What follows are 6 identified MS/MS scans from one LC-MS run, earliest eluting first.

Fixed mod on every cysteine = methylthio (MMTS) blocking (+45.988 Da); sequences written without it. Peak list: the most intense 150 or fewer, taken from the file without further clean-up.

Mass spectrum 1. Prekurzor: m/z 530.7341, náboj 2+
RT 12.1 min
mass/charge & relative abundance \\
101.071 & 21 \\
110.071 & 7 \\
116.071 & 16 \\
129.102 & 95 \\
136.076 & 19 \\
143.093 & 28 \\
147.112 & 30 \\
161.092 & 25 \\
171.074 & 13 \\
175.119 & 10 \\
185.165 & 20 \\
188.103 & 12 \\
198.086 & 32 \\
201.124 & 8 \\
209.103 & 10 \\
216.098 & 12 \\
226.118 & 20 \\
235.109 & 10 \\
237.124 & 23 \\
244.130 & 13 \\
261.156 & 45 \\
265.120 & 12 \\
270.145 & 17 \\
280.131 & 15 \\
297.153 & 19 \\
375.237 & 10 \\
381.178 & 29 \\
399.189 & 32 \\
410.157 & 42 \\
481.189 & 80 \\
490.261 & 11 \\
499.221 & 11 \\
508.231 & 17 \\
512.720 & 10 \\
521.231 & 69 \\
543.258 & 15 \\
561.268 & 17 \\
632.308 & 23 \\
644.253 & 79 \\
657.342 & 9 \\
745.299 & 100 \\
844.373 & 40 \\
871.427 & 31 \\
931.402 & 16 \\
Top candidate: QSVTYACNK isolated at M+1 99%
Interpreted peaks: 101.071 a1; 129.102 y1-H2O; 136.076 imm. Y; 147.112 y1; 188.103 a2; 198.086 b2-H2O; 201.124 int(VT); 216.098 b2; 235.109 int(YA); 237.124 int(TY-CO); 244.130 y2-NH3; 261.156 y2; 265.120 int(TY); 297.153 b3-H2O; 399.189 b4-NH3; 410.157 y3; 481.189 y4; 521.231 precursor-H2O^2; 561.268 b5-H2O; 632.308 b6-H2O; 644.253 y5; 745.299 y6; 844.373 y7; 931.402 y8

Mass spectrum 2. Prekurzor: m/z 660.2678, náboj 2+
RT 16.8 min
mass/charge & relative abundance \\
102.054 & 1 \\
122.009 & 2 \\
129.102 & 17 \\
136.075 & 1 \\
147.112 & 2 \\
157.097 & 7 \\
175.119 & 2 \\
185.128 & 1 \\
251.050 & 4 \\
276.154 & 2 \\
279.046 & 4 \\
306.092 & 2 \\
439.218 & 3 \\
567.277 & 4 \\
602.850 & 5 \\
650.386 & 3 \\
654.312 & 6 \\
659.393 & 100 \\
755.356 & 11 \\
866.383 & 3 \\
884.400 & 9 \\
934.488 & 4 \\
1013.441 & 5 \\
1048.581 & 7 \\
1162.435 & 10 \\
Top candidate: GVCEETSGAYEK isolated at M+1 99%
Interpreted peaks: 102.054 imm. E; 129.102 a2; 136.075 imm. Y; 147.112 y1; 157.097 b2; 251.050 int(CE-CO); 276.154 y2; 279.046 int(CE); 306.092 b3; 439.218 y3; 567.277 y5; 654.312 y6; 755.356 y7; 866.383 y8-H2O; 884.400 y8; 1013.441 y9; 1162.435 y10

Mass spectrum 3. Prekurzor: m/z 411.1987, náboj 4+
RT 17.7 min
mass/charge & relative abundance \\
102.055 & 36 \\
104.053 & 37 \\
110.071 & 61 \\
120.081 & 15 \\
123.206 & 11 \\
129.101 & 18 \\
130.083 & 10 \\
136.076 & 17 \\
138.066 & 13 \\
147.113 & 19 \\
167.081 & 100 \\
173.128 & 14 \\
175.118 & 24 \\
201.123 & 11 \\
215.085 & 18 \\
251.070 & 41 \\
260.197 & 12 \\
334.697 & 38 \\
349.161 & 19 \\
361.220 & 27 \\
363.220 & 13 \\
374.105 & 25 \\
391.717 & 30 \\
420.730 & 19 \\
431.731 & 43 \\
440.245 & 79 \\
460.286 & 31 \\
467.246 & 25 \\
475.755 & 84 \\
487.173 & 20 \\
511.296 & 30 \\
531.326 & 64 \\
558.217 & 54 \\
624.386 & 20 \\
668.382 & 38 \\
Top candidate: SCHLAMAPNHAVVSR isolated at M+3 99%
Interpreted peaks: 104.053 imm. M; 110.071 imm. H; 175.118 y1; 334.697 y6^2; 349.161 int(PNH); 361.220 y3; 391.717 y7^2; 431.731 y8-NH3^2; 440.245 y8^2; 460.286 y4; 467.246 y9-NH3^2; 475.755 y9^2; 487.173 b4; 531.326 y5; 558.217 b5; 668.382 y6

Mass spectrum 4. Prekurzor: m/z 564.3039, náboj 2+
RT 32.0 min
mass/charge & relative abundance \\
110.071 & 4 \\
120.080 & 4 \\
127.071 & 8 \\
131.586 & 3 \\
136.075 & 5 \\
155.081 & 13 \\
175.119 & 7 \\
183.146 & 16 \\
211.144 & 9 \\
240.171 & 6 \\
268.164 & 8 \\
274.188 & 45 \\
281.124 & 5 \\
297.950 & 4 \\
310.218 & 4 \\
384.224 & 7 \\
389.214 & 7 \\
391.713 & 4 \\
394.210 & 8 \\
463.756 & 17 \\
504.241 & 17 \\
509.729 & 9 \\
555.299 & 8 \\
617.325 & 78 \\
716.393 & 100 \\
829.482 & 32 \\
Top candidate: GSGPIVLDDVR 99%
Interpreted peaks: 155.081 int(GP); 175.119 y1; 211.144 int(PI); 268.164 int(GPI); 274.188 y2; 281.124 b4-H2O; 389.214 y3; 394.210 b5-H2O; 504.241 y4; 555.299 precursor-H2O^2; 617.325 y5; 716.393 y6; 829.482 y7

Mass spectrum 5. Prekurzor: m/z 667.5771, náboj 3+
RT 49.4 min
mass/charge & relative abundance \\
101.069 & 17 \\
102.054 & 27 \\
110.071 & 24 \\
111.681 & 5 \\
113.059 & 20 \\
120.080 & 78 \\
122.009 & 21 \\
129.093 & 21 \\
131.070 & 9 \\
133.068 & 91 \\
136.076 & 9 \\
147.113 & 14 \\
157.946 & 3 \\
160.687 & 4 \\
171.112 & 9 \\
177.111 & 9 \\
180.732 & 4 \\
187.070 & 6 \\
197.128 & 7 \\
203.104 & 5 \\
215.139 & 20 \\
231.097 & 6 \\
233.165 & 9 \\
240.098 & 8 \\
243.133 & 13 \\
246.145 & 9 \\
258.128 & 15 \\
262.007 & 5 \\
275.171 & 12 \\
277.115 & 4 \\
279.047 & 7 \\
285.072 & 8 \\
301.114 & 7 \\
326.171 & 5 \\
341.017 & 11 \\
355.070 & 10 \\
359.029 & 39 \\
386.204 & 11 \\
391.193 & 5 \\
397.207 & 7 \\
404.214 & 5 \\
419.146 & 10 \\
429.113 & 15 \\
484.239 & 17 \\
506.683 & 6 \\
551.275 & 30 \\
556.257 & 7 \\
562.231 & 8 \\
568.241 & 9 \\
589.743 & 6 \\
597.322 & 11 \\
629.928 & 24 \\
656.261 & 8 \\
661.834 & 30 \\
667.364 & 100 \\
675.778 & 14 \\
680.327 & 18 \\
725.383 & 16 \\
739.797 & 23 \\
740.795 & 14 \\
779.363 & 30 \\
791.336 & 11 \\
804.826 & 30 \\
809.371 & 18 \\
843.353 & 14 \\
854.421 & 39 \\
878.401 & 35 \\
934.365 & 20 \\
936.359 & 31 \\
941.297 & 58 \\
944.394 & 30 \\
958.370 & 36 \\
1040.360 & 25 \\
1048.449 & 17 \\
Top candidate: CYFHDGDGVCEEFEQK isolated at M+3 99%
Interpreted peaks: 101.069 imm. Q; 102.054 imm. E; 110.071 imm. H; 120.080 imm. F; 122.009 a1; 136.076 imm. Y; 147.113 y1; 275.171 y2; 285.072 a2; 386.204 y3-H2O; 404.214 y3; 551.275 y4; 680.327 y5; 809.371 y6; 941.297 b8; 958.370 y7; 1040.360 b9

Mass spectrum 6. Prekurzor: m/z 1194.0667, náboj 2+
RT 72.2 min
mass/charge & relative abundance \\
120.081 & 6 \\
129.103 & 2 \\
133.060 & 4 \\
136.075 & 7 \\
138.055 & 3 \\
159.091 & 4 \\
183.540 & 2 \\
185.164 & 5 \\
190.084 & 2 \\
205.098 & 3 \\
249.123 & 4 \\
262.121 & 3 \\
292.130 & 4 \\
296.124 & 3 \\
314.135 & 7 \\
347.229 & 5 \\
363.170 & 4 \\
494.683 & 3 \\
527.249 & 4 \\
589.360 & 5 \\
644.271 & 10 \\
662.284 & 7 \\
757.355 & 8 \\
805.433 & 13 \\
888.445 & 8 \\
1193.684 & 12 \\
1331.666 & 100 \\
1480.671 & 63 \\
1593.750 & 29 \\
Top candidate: ETTFNSLLCPSGGEVSEELSLK isolated at M+1 90%
Interpreted peaks: 120.081 imm. F; 129.103 y1-H2O; 249.123 int(TF); 262.121 int(FN); 314.135 b3-H2O; 347.229 y3; 363.170 int(TFN); 527.249 int(PSGGEV); 589.360 y5; 662.284 b6-H2O; 805.433 y7; 888.445 b8-H2O; 1331.666 y13; 1480.671 y14; 1593.750 y15

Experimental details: This sample is of Homo sapiens origin. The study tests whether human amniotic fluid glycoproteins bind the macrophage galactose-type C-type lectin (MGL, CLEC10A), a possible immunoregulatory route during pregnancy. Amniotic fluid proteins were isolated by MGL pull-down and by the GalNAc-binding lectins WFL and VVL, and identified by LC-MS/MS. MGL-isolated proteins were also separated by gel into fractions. Sample conditions: material: amniotic fluid. The protease here was trypsin. The spectra were recorded on Orbitrap Exploris 480.